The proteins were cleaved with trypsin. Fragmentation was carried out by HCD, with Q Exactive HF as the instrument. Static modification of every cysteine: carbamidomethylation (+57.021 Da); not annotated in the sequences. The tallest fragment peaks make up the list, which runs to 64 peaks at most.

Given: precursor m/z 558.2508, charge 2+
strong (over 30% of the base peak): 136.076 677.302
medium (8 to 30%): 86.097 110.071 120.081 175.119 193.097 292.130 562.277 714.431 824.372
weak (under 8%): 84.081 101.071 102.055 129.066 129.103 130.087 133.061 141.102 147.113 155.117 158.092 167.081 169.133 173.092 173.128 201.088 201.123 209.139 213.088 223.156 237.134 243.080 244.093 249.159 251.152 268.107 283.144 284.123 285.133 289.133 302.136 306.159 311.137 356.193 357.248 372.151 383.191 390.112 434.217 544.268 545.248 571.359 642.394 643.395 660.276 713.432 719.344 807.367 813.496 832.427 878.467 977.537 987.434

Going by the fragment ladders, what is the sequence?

Precursor m/z = 558.2508, charge = 2+, neutral mass = 1114.487 Da.

Here is the y series, read from the C-terminus and starting from water plus a proton (19.018):
y1 175.119: +156.101 = R
y2 306.159: +131.040 = M
y3 434.217: +128.058 = Q
y4 562.277: +128.060 = Q
y5 677.302: +115.025 = D
y6 824.372: +147.070 = F
y7 987.434: +163.062 = Y
Difference between MH+ and the last y ion: 128.06 = a gap (could be Q, or A + G, in either order)

Series: b; read from: N-terminus; start: a proton (1.007):
b ion 129.066: +128.059 = a gap (could be Q, or A + G, in either order)
b ion 292.130: +163.064 = Y

From these steps alone: [gap 128.059]YFDQQMR.

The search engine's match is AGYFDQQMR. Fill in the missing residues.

128.059 = AG (calculated 128.059)
Total: 1114.487 Da calculated, 1114.487 Da from the precursor.

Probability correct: 0.99
Peak annotations: 101.071 = a2, 120.081 = immonium F, 129.066 = b2, 136.076 = immonium Y, 158.092 = y1-NH3, 175.119 = y1, 244.093 = DQ internal, 283.144 = YF-CO internal, 289.133 = y2-NH3, 292.130 = b3, 306.159 = y2, 311.137 = YF internal, 372.151 = DQQ internal, 434.217 = y3, 544.268 = y4-H2O, 545.248 = y4-NH3, 562.277 = y4, 660.276 = y5-NH3, 677.302 = y5, 824.372 = y6, 987.434 = y7